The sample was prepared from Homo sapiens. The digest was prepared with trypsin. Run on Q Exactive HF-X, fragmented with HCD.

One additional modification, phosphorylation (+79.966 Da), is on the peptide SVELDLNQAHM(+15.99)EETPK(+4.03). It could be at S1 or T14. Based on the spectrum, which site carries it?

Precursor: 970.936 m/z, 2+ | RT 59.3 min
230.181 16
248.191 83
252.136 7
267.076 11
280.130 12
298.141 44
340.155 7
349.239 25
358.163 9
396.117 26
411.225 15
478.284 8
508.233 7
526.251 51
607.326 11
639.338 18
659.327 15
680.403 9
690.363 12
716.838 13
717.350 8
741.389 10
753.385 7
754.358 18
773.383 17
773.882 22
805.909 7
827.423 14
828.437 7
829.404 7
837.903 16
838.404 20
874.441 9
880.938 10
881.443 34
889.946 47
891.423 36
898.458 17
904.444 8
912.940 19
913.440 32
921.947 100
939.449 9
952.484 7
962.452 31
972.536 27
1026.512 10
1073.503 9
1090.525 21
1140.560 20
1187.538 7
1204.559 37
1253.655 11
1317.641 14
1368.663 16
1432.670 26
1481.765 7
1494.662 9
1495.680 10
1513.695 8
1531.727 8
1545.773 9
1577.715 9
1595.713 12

Localization to S1 is in line with y7+ at 891.423, y8+ at 962.452 and y10+ at 1204.559; localization to T14 is not. With the modification at S1, the peptide reads S(+79.97)VELDLNQAHM(+15.99)EETPK(+4.03).

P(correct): 99%
Labelled peaks: y2+ +PK(+4.03) (248.191), y3+ +T (349.239), y4+ +E (478.284), y5+ +E (607.326), y6+ +M(+15.99) (754.358), y7+ +H (891.423), y8+ +A (962.452), y9+ +Q (1090.525), y10+ +N (1204.559), y11+ +L (1317.641), y11++ (659.327), y12+ +D (1432.670), y12++ (716.838), y13+ +L (1545.773), y13++ (773.383), y14++ +E (837.903), b2+ +S(+79.97)V (267.076), b3+ +E (396.117), y2-H2O+ (230.181), y6-CH4SO+ (690.363), y7-CH4SO+ (827.423), y8-CH4SO+ (898.458), y9-CH4SO+ (1026.512), y9-NH3+ (1073.503), y10-CH4SO+ (1140.560), y10-NH3+ (1187.538), y13-CH4SO+ (1481.765), y14-CH4SO++ (805.909), b3-H3PO4+ (298.141), b4-H3PO4+ (411.225), b5-H3PO4+ (526.251), b6-H3PO4+ (639.338), b7-H3PO4+ (753.385), b8-H3PO4+ (881.443), b9-H3PO4+ (952.484), b13-H3PO4+ (1494.662), b14-H3PO4+ (1595.713), precursor-H3PO4++ (921.947), internal ELD (358.163), y13++ isotope (773.882), y14++ isotope (838.404)